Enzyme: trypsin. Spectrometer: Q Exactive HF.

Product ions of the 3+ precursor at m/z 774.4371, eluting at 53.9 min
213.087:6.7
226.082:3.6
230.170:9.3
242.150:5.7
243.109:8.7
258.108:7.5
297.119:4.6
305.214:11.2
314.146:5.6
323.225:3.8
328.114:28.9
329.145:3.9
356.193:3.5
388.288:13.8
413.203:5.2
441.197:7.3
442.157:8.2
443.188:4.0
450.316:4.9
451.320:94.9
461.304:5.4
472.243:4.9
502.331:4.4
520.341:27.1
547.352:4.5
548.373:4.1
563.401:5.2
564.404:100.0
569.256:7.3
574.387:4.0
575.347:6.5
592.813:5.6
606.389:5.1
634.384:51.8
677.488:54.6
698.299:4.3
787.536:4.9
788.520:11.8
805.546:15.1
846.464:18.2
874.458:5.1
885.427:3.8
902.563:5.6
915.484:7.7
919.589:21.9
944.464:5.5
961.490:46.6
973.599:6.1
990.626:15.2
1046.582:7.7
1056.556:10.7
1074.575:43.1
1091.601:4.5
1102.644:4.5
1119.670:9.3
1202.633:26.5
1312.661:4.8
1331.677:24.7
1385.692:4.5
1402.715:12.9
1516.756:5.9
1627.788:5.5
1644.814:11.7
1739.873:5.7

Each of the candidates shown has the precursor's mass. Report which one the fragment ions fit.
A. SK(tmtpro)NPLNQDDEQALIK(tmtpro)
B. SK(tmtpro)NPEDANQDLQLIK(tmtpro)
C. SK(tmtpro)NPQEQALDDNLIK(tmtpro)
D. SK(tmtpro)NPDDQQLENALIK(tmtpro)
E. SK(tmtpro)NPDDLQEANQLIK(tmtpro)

SK(tmtpro)NPDDLQEANQLIK(tmtpro), listed as E. b and y ions with a match: 6 for A, 8 for B, 6 for C, 8 for D and 17 for E.

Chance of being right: 99%
Ion assignments: 564.404 is y2; 451.320 is y1; 677.488 is y3; 634.384 is b3; 961.490 is b6; 1074.575 is b7; 328.114 is internal PDD; 520.341 is b2; 1202.633 is b8; 1331.677 is b9; 919.589 is y5; 846.464 is b5; 990.626 is y6; 805.546 is y4; 1402.715 is b10; 788.520 is y4-NH3; 1644.814 is b12; 305.214 is whole tag; 1056.556 is b7-H2O; 1119.670 is y7; 243.109 is internal NQ; 442.157 is internal NPDD; 1046.582 is a7; 258.108 is internal QE; 441.197 is internal PDDL; 569.256 is internal PDDLQ; 213.087 is internal PD; 973.599 is y6-NH3; 1516.756 is b11; 242.150 is internal LQ; 1739.873 is b13-H2O; 592.813 is b8-H2O^2; 314.146 is internal ANQ; 902.563 is y5-NH3; 1627.788 is b12-NH3; 944.464 is b6-NH3; 606.389 is a3; 472.243 is b6-H2O^2; 787.536 is y4-H2O; 1385.692 is b10-NH3; 547.352 is internal K(tmtpro)N; 1102.644 is y7-NH3; 502.331 is b2-H2O; 698.299 is internal PDDLQE; 443.188 is internal QEAN; 329.145 is internal QEA; 356.193 is internal NQL